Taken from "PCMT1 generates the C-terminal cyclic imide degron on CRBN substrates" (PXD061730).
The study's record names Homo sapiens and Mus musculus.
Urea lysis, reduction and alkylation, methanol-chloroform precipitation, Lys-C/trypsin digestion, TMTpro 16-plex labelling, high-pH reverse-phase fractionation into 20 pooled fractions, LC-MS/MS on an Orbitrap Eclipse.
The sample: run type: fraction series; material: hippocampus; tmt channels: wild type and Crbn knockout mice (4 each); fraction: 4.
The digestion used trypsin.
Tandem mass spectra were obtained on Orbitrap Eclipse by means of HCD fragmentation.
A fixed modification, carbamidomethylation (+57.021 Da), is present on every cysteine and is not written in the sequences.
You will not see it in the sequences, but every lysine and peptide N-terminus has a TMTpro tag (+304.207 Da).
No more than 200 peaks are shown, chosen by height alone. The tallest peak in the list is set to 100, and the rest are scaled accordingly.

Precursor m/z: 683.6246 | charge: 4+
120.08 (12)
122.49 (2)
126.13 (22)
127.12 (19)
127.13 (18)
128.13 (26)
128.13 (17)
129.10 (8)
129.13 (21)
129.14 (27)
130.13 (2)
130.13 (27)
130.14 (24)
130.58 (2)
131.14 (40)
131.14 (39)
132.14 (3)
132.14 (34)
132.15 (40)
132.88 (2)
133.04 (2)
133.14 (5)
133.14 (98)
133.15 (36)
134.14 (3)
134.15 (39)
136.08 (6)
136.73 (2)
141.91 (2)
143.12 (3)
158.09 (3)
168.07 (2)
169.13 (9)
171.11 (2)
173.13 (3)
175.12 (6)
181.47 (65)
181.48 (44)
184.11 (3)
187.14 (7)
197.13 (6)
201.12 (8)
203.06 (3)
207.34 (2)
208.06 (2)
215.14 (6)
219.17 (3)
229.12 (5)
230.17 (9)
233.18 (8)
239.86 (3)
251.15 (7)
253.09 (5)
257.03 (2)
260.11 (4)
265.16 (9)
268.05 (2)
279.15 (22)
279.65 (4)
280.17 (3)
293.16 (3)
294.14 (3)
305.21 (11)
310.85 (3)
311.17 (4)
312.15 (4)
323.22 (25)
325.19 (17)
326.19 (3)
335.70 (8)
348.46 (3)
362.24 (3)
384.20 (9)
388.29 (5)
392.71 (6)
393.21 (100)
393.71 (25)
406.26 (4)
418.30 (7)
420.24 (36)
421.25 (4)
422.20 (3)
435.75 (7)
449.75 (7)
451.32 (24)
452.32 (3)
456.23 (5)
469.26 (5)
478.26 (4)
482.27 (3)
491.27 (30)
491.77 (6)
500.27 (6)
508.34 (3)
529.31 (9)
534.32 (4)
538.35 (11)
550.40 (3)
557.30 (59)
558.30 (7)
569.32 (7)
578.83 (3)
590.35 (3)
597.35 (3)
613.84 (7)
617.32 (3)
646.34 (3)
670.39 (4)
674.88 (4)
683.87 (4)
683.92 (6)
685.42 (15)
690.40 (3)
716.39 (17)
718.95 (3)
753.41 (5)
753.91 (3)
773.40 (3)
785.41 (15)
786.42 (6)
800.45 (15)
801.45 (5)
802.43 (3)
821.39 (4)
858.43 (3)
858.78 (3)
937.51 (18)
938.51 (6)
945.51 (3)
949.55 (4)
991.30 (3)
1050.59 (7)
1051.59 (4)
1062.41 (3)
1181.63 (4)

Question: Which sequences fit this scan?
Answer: {"DHIDITINPVQMLHDFSK": "firm, 99%"}

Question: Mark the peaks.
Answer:
Imm-F 120.08
tag reporter 126.13
tag reporter 127.12
tag reporter 127.13
tag reporter 128.13
tag reporter 128.13
tag reporter 129.13
tag reporter 129.14
tag reporter 130.13
tag reporter 130.13
tag reporter 130.14
tag reporter 131.14
tag reporter 131.14
tag reporter 132.14
tag reporter 132.14
tag reporter 132.15
tag reporter 133.14
tag reporter 133.14
tag reporter 133.15
tag reporter 134.14
tag reporter 134.15
internal PV-CO 169.13
internal IT-CO 187.14
internal PV 197.13
internal ID-CO 201.12
internal IT 215.14
internal ID 229.12
internal HI 251.15
internal HD 253.09
internal QM 260.11
b2^2 279.15
b2^2 13C 279.65
intact tag 305.21
internal NPV 311.17
internal INP 325.19
internal INP 13C 326.19
b3^2 335.70
b4-H2O^2 384.20
b4^2 393.21
b4^2 13C 393.71
b1 420.24
b1 13C 421.25
b5^2 449.75
y1 451.32
y1 13C 452.32
internal PVQM 456.23
y5^2 469.26
b6-H2O^2 491.27
b6-H2O^2 13C 491.77
b6^2 500.27
a2 529.31
y2 538.35
b2 557.30
b2 13C 558.30
b8^2 613.84
y8-H2O^2 646.34
b3 670.39
y3 685.42
y10^2 753.41
y10^2 13C 753.91
b4 785.41
b4 13C 786.42
y4 800.45
y4 13C 801.45
y5 937.51
y5 13C 938.51
y6 1050.59
y6 13C 1051.59
y7 1181.63

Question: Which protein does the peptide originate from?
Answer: Disintegrin and metalloproteinase domain-containing protein 23 (Adam23, Q9R1V7, Mus musculus), residues 354 to 371.

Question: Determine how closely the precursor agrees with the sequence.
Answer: Calculated m/z: 683.6238; error: +1.2 ppm.